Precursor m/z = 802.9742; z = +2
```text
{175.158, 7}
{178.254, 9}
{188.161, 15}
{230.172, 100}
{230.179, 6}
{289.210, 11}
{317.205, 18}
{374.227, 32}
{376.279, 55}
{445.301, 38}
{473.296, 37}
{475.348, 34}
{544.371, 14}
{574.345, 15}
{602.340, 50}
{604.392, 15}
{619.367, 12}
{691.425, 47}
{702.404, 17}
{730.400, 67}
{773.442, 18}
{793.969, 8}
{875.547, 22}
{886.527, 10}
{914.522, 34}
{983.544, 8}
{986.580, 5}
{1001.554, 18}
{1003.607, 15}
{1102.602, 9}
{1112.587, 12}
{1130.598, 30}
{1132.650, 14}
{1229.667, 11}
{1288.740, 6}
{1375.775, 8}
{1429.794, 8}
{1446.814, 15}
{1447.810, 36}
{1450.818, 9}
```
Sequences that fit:
#1 (+229.16)-SGVEQAISEVK(+229.16): secure
Modifications: a TMT 6/10/11-plex tag on the N-terminus and a TMT 6/10/11-plex tag on K11 | Elemental formula: C64[13C]8H123N15[15N]2O23 | Precursor mass error: +9.4 ppm | Intensity explained: 82% | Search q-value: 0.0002 | From protein: Methyl-accepting chemotaxis sensory transducer with Cache sensor (Dhaf_3478, B8FQ35) | Organism: Desulfitobacterium hafniense | Order taken from the database: A6-I7
What each peak is:
376.279 y1
475.348 y2
604.392 y3
691.425 y4
875.547 y6
1003.607 y7
1132.650 y8
1288.740 y10
317.205 b1
374.227 b2
473.296 b3
602.340 b4
730.400 b5
914.522 b7
1001.554 b8
1130.598 b9
1229.667 b10
986.580 y7-NH3
983.544 b8-H2O
1112.587 b9-H2O
289.210 a1
445.301 a3
574.345 a4
702.404 a5
886.527 a7
1102.602 a9
793.969 precursor-H2O 2+
230.172 whole tag

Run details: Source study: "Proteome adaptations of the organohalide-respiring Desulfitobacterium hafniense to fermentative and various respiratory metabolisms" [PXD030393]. Organism of origin: Desulfitobacterium hafniense DCB-2. The sample: strain: DCB-2; material: cells; extract: OFF-Gel peptide fraction; fraction: 02. Protease used: trypsin. MS2 spectra: HCD, acquired on Orbitrap Fusion Lumos.